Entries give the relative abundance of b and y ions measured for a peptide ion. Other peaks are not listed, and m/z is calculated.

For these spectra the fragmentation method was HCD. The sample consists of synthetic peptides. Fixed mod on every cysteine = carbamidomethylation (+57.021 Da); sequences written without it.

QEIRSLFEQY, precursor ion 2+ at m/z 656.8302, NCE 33
```text
182.081 = 51 = y1
258.108 = 24 = b2
310.140 = 20 = y2
364.208 = 4 = b6^2+
371.193 = 3 = b3
437.743 = 3 = b7^2+
439.182 = 2 = y3
502.264 = 16 = b8^2+
527.294 = 8 = b4
566.293 = 4 = b9^2+
614.326 = 9 = b5
727.410 = 33 = b6
874.478 = 60 = b7
942.468 = 9 = y7
1003.521 = 100 = b8
1055.552 = 17 = y8
1131.579 = 21 = b9
1184.595 = 4 = y9
```

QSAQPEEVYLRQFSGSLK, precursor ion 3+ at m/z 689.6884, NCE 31
```text
147.113 = 18 = y1
216.098 = 8 = b2
260.197 = 6 = y2
287.135 = 17 = b3
347.229 = 1 = y3
404.250 = 4 = y4
415.194 = 3 = b4
491.282 = 4 = y5
518.301 = 1 = y9^2+
599.833 = 6 = y10^2+
638.351 = 2 = y6
649.367 = 9 = y11^2+
713.888 = 11 = y12^2+
766.409 = 3 = y7
778.409 = 9 = y13^2+
826.936 = 100 = y14^2+
890.965 = 4 = y15^2+
922.510 = 3 = y8
926.484 = 10 = y16^2+
960.976 = 1 = b17^2+
970.000 = 5 = y17^2+
1035.595 = 2 = y9
1198.658 = 4 = y10
1426.769 = 1 = y12
1652.864 = 2 = y14
```

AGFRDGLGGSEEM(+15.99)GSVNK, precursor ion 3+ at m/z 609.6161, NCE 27
```text
129.066 = 5 = b2
147.113 = 20 = y1
261.156 = 60 = y2
276.134 = 2 = b3
326.160 = 12 = y6^2+
359.188 = 5 = b7^2+
360.224 = 23 = y3
387.698 = 6 = b8^2+
390.681 = 12 = y7^2+
416.209 = 7 = b9^2+
432.235 = 7 = b4
447.256 = 18 = y4
455.203 = 6 = y8^2+
459.725 = 17 = b10^2+
498.719 = 16 = y9^2+
504.278 = 96 = y5
524.246 = 20 = b11^2+
527.229 = 8 = y10^2+
547.262 = 6 = b5
555.740 = 11 = y11^2+
588.768 = 24 = b12^2+
604.284 = 20 = b6
640.793 = 1 = y13^2+
651.313 = 80 = y6
662.285 = 14 = b13^2+
690.796 = 4 = b14^2+
717.368 = 100 = b7
734.312 = 6 = b15^2+
774.389 = 65 = b8
776.357 = 6 = y15^2+
780.356 = 96 = y7
831.411 = 76 = b9
840.868 = 6 = b17^2+
849.891 = 13 = y16^2+
878.402 = 10 = y17^2+
909.398 = 35 = y8
918.443 = 42 = b10
996.430 = 14 = y9
1047.485 = 30 = b11
1053.452 = 11 = y10
1110.473 = 17 = y11
1176.528 = 15 = b12
1323.563 = 2 = b13
```

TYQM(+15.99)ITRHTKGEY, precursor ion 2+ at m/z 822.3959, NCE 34
```text
182.081 = 20 = y1
265.118 = 73 = b2
368.145 = 3 = y3
393.177 = 64 = b3
455.726 = 2 = b7^2+
496.240 = 100 = y4
524.256 = 10 = b8^2+
540.212 = 29 = b4
552.793 = 7 = y9^2+
574.779 = 15 = b9^2+
597.288 = 37 = y5
638.827 = 41 = b10^2+
653.296 = 3 = b5
667.338 = 24 = b11^2+
690.340 = 29 = y11^2+
731.859 = 36 = b12^2+
734.347 = 29 = y6
771.872 = 12 = y12^2+
890.448 = 36 = y7
910.445 = 22 = b7
991.496 = 78 = y8
1047.504 = 19 = b8
1104.580 = 59 = y9
1148.552 = 10 = b9
1251.615 = 19 = y10
1379.674 = 12 = y11
```